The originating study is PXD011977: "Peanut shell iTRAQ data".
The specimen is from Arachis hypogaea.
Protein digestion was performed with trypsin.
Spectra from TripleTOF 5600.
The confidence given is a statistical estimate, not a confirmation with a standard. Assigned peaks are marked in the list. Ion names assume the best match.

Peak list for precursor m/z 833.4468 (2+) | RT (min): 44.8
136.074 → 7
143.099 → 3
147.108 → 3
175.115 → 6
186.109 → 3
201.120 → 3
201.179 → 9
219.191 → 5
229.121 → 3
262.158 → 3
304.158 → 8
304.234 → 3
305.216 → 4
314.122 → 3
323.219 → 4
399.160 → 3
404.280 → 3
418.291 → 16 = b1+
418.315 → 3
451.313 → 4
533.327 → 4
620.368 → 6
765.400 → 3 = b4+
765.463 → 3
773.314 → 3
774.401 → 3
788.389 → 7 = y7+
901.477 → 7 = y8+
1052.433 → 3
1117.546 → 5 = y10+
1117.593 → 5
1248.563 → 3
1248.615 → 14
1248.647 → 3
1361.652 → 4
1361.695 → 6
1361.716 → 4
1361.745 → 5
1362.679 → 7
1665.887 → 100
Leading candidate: [iTRAQ8plex]-LMSEIGEIENAR
Estimated confidence: very likely
PTMs: an iTRAQ 8-plex tag on the N-terminus; Share of listed intensity explained: 13%; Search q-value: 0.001; From protein: Uncharacterized protein (Ahy_B03g061991, A0A444ZT03); Position in protein: 186-197; Organism: Arachis hypogaea; Precursor neutral mass: 1664.879 Da; Residues the ladder does not order: S3-E4, G6-R12